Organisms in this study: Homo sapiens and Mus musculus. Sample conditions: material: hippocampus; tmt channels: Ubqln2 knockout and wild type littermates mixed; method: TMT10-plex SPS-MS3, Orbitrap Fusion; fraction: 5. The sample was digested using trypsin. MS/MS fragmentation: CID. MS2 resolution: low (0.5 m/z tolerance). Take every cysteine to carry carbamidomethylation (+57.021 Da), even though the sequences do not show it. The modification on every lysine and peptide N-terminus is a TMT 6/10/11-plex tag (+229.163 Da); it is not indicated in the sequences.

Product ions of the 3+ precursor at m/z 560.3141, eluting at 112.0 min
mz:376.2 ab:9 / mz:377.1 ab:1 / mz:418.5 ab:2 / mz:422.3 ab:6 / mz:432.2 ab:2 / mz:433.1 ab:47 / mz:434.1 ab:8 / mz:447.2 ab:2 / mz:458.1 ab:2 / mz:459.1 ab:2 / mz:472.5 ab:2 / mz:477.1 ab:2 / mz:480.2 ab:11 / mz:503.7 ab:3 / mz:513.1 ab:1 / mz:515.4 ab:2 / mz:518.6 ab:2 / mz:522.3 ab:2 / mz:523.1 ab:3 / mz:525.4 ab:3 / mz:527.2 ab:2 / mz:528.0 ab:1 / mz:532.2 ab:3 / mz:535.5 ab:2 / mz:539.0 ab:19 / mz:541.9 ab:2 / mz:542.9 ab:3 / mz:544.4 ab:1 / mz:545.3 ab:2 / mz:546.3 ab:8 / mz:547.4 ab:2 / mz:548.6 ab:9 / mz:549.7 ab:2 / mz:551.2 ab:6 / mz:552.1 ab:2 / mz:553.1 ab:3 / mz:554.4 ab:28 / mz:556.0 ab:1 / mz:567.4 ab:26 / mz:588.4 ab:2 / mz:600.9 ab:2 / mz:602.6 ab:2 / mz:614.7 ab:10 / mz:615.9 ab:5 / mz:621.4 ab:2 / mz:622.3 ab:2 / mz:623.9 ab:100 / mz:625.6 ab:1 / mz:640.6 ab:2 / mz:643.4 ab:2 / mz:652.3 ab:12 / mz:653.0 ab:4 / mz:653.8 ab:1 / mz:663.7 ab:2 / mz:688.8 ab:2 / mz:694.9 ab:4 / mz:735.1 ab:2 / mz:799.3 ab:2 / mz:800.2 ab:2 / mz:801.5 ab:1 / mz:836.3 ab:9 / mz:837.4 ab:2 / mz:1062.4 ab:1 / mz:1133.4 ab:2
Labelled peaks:
376.2	y1 +K
433.1	y2 +G
422.3	y6^2+
836.3	b5
567.4	b8^2+ +PEA
623.9	b9^2+ +L
652.3	b10^2+ +G
614.7	b9-H2O^2+
447.2	a2
546.3	y3 or y8^2+
554.4	parent-H2O^3+
377.1	y1 13C
434.1	y2 13C
837.4	b5 13C
Sequences that fit:
1. MNLM(ox)TPEALGK | probable, 95%
Molecular formula: C67[13C]8H129N15[15N]2O21S2
Calculated monoisotopic mass: 1677.9199 Da
Precursor mass error: +0.3 ppm
Share of listed intensity explained: 65%
Neutral mass: 1677.920 Da